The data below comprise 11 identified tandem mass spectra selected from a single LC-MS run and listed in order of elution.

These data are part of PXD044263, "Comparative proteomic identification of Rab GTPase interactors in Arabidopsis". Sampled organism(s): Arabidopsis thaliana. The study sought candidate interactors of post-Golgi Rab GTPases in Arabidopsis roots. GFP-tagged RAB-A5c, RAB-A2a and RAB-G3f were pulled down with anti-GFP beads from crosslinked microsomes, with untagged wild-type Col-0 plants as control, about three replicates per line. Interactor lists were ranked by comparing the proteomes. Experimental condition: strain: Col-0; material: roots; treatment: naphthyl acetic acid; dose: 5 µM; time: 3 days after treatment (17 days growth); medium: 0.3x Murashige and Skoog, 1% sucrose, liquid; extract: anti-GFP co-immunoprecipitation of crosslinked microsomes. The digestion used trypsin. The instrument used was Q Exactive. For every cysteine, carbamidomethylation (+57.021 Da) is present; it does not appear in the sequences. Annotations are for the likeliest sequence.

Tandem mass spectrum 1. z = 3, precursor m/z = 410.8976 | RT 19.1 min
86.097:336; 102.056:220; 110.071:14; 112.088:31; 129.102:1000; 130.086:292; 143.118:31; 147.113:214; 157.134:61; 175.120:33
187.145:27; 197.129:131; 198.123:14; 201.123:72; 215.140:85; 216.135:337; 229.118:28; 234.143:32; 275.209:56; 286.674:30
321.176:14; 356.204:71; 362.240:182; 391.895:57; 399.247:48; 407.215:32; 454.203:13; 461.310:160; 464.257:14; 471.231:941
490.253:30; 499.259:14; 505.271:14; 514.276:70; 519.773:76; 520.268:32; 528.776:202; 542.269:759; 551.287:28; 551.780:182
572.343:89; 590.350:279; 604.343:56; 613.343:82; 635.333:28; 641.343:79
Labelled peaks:
- y1+, 147.113
- y2+, 275.209
- y3+, 362.240
- y4+, 461.310
- y5+, 590.350
- b4+, 356.204
- b5+, 471.231
- b6+, 542.269
- b7+, 641.343
- b7++, 321.176
- y1-H2O+, 129.102
- y1-NH3+, 130.086
- y5-H2O+, 572.343
- y5-H2O++, 286.674
- b5-NH3+, 454.203
- a6+, 514.276
- a7+, 613.343
- internal SK-H2O, 198.123
- internal VE-CO, 201.123
- internal SK, 216.135
- internal VE, 229.118
- imm E, 102.056
- imm R-NH3, 112.088
Top candidate: RAAGDAVEVSKK
Certainty: secure

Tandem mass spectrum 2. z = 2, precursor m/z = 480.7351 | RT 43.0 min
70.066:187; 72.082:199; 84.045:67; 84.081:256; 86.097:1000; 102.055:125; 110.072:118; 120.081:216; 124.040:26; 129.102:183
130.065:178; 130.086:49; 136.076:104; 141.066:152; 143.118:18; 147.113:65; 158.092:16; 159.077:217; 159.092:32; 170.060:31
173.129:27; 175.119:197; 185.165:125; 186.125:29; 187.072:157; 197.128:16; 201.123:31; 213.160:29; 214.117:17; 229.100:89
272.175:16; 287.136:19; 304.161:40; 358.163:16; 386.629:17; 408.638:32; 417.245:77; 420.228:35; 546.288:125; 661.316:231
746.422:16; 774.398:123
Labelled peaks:
- y1+, 175.119
- y2+, 304.161
- y3+, 417.245
- y4+, 546.288
- y5+, 661.316
- y6+, 774.398
- b2+, 187.072
- y1-NH3+, 158.092
- y2-NH3+, 287.136
- a2+, 159.077
- internal ELD, 358.163
- imm E-H2O, 84.045
- imm L/I, 86.097
- imm E, 102.055
Top candidate: GELDELER
Certainty: secure

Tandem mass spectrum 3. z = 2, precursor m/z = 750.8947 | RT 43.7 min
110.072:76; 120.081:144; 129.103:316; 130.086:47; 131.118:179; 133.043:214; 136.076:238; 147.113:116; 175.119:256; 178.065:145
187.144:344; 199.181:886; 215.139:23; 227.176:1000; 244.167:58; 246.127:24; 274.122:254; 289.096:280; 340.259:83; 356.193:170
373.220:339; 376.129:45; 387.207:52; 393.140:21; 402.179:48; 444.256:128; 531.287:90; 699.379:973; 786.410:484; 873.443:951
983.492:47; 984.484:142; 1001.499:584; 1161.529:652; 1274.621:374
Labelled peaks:
- y1+, 175.119
- y3+, 373.220
- y4+, 444.256
- y5+, 531.287
- y7+, 699.379
- y8+, 786.410
- y9+, 873.443
- y10+, 1001.499
- y11+, 1161.529
- y12+, 1274.621
- b2+, 227.176
- b3+, 340.259
- y3-NH3+, 356.193
- y10-H2O+, 983.492
- y10-NH3+, 984.484
- a2+, 199.181
- internal LC-CO, 246.127
- internal LC, 274.122
- internal CQ, 289.096
- internal CQS, 376.129
- internal LLC, 387.207
- internal LCQ, 402.179
- imm C(cam), 133.043
Top candidate: ILLCQSSPASAPTR
Certainty: secure

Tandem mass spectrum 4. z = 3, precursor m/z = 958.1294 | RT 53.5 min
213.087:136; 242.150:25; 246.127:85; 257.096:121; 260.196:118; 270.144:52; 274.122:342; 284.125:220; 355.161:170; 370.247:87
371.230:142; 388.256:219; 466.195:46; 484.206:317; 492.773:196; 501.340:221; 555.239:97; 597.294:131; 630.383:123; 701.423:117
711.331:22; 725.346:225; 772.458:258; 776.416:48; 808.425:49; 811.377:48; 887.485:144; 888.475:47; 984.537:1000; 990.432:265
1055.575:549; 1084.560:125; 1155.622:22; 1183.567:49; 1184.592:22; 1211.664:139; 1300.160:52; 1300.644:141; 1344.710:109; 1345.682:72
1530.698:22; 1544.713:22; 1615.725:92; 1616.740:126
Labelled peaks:
- y2+, 260.196
- y3+, 388.256
- y4+, 501.340
- y5+, 630.383
- y6+, 701.423
- y7+, 772.458
- y8+, 887.485
- y9+, 984.537
- y9++, 492.773
- y10+, 1055.575
- y12+, 1211.664
- b2+, 274.122
- b8+, 990.432
- y3-H2O+, 370.247
- y3-NH3+, 371.230
- a2+, 246.127
- internal PD, 213.087
- internal IQ, 242.150
- internal APD, 284.125
- internal APDA, 355.161
- internal PDAAE, 484.206
Top candidate: LCSETDQRPGGNTGSTGVAPDAAEIQLK
Certainty: probable

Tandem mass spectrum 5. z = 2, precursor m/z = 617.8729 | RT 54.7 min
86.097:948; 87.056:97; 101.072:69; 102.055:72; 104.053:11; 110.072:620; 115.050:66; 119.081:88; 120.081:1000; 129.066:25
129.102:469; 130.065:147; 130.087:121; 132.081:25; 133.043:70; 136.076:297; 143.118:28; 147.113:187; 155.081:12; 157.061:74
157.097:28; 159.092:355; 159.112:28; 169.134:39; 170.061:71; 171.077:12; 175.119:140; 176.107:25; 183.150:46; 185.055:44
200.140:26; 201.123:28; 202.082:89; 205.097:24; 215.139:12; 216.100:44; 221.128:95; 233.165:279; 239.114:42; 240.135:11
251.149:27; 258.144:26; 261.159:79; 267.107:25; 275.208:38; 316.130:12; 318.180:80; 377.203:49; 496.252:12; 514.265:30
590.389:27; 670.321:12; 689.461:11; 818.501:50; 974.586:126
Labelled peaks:
- y1+, 147.113
- y2+, 275.208
- y5+, 590.389
- y6+, 689.461
- y7+, 818.501
- y9+, 974.586
- b2+, 261.159
- b3+, 318.180
- y1-H2O+, 129.102
- y1-NH3+, 130.087
- a2+, 233.165
- internal GV, 157.097
- internal VT, 201.123
- internal FG, 205.097
- internal TL, 215.139
- imm L/I, 86.097
- imm E, 102.055
- imm F, 120.081
Top candidate: IFGVEVTTLKK
Certainty: secure

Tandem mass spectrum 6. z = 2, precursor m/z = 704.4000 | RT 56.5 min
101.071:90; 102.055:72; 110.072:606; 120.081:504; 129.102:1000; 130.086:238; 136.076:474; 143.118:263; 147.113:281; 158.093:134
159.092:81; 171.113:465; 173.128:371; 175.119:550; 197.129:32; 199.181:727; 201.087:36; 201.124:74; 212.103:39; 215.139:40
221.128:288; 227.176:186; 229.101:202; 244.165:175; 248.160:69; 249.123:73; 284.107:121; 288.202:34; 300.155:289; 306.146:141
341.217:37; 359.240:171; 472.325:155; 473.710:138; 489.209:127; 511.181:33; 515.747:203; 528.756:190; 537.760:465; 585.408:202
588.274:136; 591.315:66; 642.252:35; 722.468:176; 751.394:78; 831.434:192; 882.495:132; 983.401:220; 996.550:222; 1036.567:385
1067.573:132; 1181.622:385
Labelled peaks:
- y1+, 175.119
- y2+, 288.202
- y3+, 359.240
- y4+, 472.325
- y5+, 585.408
- y6+, 722.468
- y7+, 882.495
- y8+, 996.550
- y9+, 1067.573
- y10+, 1181.622
- y10++, 591.315
- b2+, 227.176
- b3+, 341.217
- y1-NH3+, 158.093
- a2+, 199.181
- imm H, 110.072
Top candidate: LINANCHLLALR
Certainty: secure

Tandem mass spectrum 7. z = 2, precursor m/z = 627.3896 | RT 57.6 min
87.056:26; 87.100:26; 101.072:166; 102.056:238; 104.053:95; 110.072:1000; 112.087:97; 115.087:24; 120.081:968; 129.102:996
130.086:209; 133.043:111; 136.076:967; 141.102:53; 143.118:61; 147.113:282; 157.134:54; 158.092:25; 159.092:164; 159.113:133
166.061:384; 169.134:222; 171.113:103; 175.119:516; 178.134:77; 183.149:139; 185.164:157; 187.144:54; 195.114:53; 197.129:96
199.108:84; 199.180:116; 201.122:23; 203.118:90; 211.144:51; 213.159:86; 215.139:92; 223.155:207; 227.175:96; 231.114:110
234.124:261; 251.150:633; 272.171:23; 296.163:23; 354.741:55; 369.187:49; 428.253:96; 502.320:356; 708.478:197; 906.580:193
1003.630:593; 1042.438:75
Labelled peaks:
- y1+, 175.119
- y2+, 272.171
- y6+, 708.478
- y6++, 354.741
- y8+, 906.580
- y9+, 1003.630
- y9++, 502.320
- b2+, 251.150
- y1-NH3+, 158.092
- a2+, 223.155
- internal PPT, 296.163
- imm H, 110.072
- imm R-NH3, 112.087
Top candidate: LHPPTPLLLPR
Certainty: secure

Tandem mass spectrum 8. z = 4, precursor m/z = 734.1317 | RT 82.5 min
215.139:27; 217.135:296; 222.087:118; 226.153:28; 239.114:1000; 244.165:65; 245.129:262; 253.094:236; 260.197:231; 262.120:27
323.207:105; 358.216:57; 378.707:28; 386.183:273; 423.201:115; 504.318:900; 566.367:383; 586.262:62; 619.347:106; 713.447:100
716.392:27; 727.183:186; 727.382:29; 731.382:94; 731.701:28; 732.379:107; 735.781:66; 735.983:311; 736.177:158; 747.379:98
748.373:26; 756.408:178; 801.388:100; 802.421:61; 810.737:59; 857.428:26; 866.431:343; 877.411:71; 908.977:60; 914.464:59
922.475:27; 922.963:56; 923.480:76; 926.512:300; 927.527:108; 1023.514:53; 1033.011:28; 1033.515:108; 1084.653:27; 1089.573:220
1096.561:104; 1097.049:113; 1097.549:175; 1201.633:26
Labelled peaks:
- y2+, 260.197
- y4+, 504.318
- y5+, 619.347
- y6+, 756.408
- y6++, 378.707
- y8+, 926.512
- y9+, 1089.573
- y18++, 1097.049
- y18+++, 731.701
- b2+, 239.114
- b3+, 386.183
- b15++, 866.431
- b16++, 922.963
- b18++, 1033.011
- b21+++, 810.737
- b15-H2O++, 857.428
- b16-NH3++, 914.464
- internal PF-CO, 217.135
- internal PF, 245.129
- internal HD, 253.094
- internal FGG, 262.120
- internal PFL, 358.216
- internal GLHD, 423.201
- y18++ isotope, 1097.549
Top candidate: THFGGLKDEDRIFTNLYGLHDPFLK
Certainty: probable

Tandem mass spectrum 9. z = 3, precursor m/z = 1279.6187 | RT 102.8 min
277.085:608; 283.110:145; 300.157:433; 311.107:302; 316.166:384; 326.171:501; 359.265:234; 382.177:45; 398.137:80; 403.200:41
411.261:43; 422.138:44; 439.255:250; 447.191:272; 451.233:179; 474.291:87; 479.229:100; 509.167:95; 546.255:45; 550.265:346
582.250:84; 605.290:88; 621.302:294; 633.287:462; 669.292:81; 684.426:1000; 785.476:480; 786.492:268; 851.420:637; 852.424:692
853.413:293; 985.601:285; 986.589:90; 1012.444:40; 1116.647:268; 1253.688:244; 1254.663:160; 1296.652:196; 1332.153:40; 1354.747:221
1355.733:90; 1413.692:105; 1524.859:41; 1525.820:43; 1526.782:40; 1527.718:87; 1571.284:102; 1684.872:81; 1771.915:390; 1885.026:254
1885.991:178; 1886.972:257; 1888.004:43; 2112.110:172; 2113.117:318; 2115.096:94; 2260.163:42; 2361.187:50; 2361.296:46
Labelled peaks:
- y3+, 359.265
- y4+, 474.291
- y6+, 684.426
- y7+, 785.476
- y9+, 985.601
- y10+, 1116.647
- y11+, 1253.688
- y12+, 1354.747
- y14+, 1524.859
- y15+, 1684.872
- y16+, 1771.915
- y17+, 1885.026
- y20+, 2112.110
- b3+, 300.157
- b4+, 447.191
- b9+, 1012.444
- b5-CH4SO+, 546.255
- b6-CH4SO+, 633.287
- internal PAF, 316.166
- internal PLD, 326.171
- internal AFY, 382.177
- internal M[Oxidation]YS, 398.137
- internal SPAF, 403.200
- internal VTPL, 411.261
- internal PLDL, 439.255
- internal PAFY, 479.229
- internal PAFYA, 550.265
- internal PAFYAA, 621.302
- y20+ isotope, 2113.117
Top candidate: GIEM[Oxidation]YSPAFYAACTFGGILSCGLTHMTVTPLDLVK
Certainty: probable

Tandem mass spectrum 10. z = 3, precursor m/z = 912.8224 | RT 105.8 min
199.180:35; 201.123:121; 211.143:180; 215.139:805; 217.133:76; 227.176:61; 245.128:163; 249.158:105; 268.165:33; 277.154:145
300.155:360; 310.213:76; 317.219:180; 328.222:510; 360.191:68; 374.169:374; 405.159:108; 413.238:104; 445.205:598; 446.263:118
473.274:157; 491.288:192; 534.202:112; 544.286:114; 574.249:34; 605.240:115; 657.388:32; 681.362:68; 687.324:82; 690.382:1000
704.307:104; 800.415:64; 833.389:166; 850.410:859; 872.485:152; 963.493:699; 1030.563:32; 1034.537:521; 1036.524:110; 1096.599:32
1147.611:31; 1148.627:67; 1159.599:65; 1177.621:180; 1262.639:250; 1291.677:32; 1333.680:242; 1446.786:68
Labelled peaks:
- y3+, 317.219
- y4+, 446.263
- y6+, 690.382
- y7+, 850.410
- y8+, 963.493
- y9+, 1034.537
- y10+, 1147.611
- y11+, 1262.639
- y12+, 1333.680
- y13+, 1446.786
- b2+, 215.139
- b3+, 328.222
- b4+, 491.288
- b12+, 1177.621
- y7-NH3+, 833.389
- b3-H2O+, 310.213
- b4-H2O+, 473.274
- b6-H2O+, 657.388
- b9-H2O+, 872.485
- b11-H2O+, 1030.563
- b12-H2O+, 1159.599
- internal LI-CO, 199.180
- internal PF-CO, 217.133
- internal LI, 227.176
- internal PF, 245.128
- internal IY-CO, 249.158
- internal IY, 277.154
- internal IAD, 300.155
- internal PFE, 374.169
- internal CPF, 405.159
- internal IIAD, 413.238
- internal PFEA, 445.205
- internal CPFE, 534.202
Top candidate: TLIYLAGSASAEIIADIALCPFEAVK
Certainty: secure

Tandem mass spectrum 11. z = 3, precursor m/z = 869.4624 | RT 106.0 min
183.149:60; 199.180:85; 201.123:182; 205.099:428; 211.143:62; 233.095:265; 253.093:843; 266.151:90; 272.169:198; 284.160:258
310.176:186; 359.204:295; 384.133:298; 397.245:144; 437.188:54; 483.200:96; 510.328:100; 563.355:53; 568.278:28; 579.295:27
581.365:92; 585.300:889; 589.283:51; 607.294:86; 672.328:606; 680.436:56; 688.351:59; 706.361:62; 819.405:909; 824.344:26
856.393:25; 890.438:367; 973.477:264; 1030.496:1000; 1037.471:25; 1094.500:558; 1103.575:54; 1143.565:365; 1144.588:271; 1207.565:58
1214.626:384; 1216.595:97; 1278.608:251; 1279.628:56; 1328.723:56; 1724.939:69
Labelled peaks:
- y2+, 272.169
- y3+, 359.204
- y5+, 585.300
- y6+, 672.328
- y7+, 819.405
- y8+, 890.438
- y9+, 1037.471
- y10+, 1094.500
- y11+, 1207.565
- y12+, 1278.608
- b2+, 233.095
- b4+, 437.188
- b6+, 607.294
- b7+, 706.361
- y5-NH3+, 568.278
- y9-CH4SO+, 973.477
- y10-CH4SO+, 1030.496
- y12-CH4SO+, 1214.626
- b6-H2O+, 589.283
- b7-H2O+, 688.351
- a2+, 205.099
- a6+, 579.295
- internal IP-CO, 183.149
- internal IP, 211.143
- internal PSV-H2O, 266.151
- internal PSV, 284.160
- internal VIPS, 397.245
- internal PSVLL, 510.328
- internal PSVLLA, 581.365
Top candidate: TMFGVAVIPSVLLAIGM[Oxidation]AFSPESPR
Certainty: secure